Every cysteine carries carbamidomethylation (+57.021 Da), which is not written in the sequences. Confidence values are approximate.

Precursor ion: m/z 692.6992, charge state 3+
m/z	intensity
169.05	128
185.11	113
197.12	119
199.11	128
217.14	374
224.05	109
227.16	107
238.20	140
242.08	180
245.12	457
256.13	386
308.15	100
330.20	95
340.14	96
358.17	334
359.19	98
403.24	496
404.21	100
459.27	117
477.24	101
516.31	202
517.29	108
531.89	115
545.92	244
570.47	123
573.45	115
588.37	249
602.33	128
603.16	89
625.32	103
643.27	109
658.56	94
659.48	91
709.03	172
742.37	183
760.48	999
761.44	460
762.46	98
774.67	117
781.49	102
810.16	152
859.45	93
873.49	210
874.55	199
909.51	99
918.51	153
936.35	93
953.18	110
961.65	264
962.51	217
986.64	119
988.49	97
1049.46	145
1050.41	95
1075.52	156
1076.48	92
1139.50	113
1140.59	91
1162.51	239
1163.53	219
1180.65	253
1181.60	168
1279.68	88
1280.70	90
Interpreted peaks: 256.13 = y2; 403.24 = y3; 516.31 = y4; 760.48 = y6; 873.49 = y7; 986.64 = y8; 1180.65 = y10; 1279.68 = y11; 709.03 = y12^2; 774.67 = y13^2; 810.16 = y14^2; 242.08 = b3; 477.24 = b10^2; 545.92 = b11^2; 602.33 = b12^2; 742.37 = y6-H2O; 224.05 = b3-H2O; 961.65 = y17^2 or b18^2; 404.21 = y3 M+1; 761.44 = y6 M+1; 1181.60 = y10 M+1
Best candidate: GPSSEAMHVGHLIPFIFTK[Label:13C(6)15N(2)]
Confidence in the match: 99%
Mods: a heavy SILAC label on K19
Molecular formula: C90[13C]6H146N22[15N]2O25S
Monoisotopic mass: 2075.0754 Da
Mass error: +0.2 ppm
Explained intensity: 46%

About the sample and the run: The sample was sourced from Homo sapiens. Mass spectrometer: Orbitrap Fusion. Fragment tolerance: 0.5 m/z.